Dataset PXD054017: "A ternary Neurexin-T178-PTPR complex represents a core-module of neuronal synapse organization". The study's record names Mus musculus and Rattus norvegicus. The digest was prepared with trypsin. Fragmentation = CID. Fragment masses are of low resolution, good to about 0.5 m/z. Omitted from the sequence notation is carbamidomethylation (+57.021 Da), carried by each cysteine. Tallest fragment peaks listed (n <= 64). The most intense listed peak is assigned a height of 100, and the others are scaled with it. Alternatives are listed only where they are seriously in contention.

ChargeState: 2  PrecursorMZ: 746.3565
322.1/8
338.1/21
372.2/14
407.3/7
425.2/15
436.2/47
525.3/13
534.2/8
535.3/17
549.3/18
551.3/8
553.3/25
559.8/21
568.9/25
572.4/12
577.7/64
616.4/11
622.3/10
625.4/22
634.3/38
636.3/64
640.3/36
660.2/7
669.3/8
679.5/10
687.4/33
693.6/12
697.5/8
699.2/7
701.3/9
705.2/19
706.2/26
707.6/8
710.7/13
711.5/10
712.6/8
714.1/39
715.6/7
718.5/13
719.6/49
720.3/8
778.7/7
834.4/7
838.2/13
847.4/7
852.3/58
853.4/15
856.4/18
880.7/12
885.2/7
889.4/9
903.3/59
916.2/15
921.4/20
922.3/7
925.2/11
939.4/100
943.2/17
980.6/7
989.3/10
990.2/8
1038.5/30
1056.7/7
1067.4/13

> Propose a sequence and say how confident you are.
{"[-17.0265]-QILSQSTDSLNM[+15.9949]R": 0.99}

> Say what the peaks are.
y2 at 322.1 | b3 at 338.1 | b4-H2O at 407.3 | b4 at 425.2 | y3 at 436.2 | a5 at 525.3 | y9²⁺ at 534.2 | b5-H2O at 535.3 | y4 at 549.3 | b5 at 553.3 | y10²⁺ at 577.7 | b6-H2O at 622.3 | y11²⁺ at 634.3 | y5 at 636.3 | b6 at 640.3 | y7-H2O at 834.4 | y7 at 852.3 | y7 iso1 at 853.4 | b8 at 856.4 | y8-H2O at 921.4 | y8 at 939.4 | b10-H2O at 1038.5 | y9 at 1067.4

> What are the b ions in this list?
b3, b4, b5, b6 and b8.